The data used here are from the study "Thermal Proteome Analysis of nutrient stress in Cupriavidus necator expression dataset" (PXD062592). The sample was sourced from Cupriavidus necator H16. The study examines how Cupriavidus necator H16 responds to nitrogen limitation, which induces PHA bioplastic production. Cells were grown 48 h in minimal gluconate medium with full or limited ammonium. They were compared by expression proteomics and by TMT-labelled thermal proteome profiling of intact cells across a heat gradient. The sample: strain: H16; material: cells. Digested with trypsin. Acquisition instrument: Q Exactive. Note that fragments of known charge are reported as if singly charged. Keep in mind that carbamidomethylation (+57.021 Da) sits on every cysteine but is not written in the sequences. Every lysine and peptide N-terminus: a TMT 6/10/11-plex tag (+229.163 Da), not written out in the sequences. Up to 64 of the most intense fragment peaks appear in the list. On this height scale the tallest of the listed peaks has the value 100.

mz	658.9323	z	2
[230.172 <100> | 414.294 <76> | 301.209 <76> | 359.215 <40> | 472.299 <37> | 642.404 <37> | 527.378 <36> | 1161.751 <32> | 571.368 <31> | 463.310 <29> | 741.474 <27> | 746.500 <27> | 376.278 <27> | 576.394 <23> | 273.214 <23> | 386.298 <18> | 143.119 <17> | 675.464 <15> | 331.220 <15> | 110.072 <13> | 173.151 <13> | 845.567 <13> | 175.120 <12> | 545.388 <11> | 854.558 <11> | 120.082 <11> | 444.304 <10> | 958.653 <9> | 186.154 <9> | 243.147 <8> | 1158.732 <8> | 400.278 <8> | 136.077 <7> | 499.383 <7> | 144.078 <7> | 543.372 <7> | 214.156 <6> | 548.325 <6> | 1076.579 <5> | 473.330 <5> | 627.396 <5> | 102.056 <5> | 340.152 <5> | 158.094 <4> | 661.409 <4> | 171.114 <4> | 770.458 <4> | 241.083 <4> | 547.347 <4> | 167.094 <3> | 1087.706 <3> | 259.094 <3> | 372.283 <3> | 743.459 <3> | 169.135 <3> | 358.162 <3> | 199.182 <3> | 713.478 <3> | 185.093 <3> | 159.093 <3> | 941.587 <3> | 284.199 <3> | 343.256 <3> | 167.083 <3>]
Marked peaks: 376.278 y1 +K | 463.310 y2 +S | 576.394 y3 +I | 675.464 y4 +V | 746.500 y5 +A | 845.567 y6 +V | 958.653 y7 +L | 359.215 b1 +E | 472.299 b2 +L | 571.368 b3 +V | 642.404 b4 +A | 741.474 b5 +V | 854.558 b6 +I | 941.587 b7 +S | 331.220 a1 | 444.304 a2 | 543.372 a3 | 713.478 a5 | 284.199 internal LVA | 102.056 Imm-E | 230.172 whole tag
Best match: ELVAVISK
Estimated confidence: 0.99
Modifications: only the fixed ones
Formula: C55[13C]8H111N11[15N]2O16
Theoretical neutral mass: 1315.8481 Da
Mass error: +1.5 ppm
Backbone bonds with an ion: 7 of 7
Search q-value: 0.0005
Organism: Cupriavidus necator
Order taken from the database: none